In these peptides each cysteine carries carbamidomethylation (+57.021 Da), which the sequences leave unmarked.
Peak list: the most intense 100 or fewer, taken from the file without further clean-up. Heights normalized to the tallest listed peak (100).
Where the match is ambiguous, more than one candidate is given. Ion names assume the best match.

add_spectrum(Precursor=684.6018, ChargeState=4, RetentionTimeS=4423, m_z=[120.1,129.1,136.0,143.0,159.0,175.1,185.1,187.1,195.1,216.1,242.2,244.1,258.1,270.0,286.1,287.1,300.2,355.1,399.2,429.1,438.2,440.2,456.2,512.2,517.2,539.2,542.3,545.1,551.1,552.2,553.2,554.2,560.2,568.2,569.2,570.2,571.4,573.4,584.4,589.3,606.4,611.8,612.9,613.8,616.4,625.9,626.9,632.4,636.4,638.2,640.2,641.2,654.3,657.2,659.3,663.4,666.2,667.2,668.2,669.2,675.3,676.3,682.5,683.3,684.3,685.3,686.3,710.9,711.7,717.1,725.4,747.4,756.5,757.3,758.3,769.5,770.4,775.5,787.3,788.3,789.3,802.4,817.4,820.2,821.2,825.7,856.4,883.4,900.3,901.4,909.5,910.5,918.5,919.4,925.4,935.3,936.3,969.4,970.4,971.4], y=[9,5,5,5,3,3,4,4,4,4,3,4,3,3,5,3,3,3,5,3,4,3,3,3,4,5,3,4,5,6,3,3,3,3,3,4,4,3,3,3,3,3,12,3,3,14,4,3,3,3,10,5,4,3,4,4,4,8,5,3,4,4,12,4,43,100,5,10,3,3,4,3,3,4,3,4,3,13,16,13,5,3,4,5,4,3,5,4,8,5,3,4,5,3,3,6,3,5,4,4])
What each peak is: 539.2 -> y5 | 640.2 -> y6 +T | 787.3 -> y7 +F | 900.3 -> y8 +L | 971.4 -> y9 +A | 195.1 -> b2 +GH | 663.4 -> b7 | 552.2 -> b11²⁺ | 625.9 -> b12²⁺ +F | 682.5 -> b13²⁺ +L | 710.9 -> b14²⁺ +G | 775.5 -> b15²⁺ +E | 918.5 -> b18²⁺ +TNA | 612.9 -> b18³⁺ | 216.1 -> y2-H2O | 120.1 -> immonium F | 641.2 -> y6+i
Peptide candidates:
1) GHEGGKPQQIAFLGETNALFTTGFSK, confident, 99%
Modified residues: none
Error: +2.4 ppm
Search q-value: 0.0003
Source protein: Coronin (A0A913Y1F7)
Protein's organism: Exaiptasia diaphana
Observed mass: 2734.378 Da

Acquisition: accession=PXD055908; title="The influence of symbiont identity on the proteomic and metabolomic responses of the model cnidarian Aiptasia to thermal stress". The sample was obtained from Exaiptasia diaphana. The sample: material: host tissue fraction (symbionts removed). The protease used was trypsin. Fragmentation by HCD; spectra measured on Orbitrap Fusion Lumos. Low-resolution MS/MS; allow 0.5 m/z on fragment masses.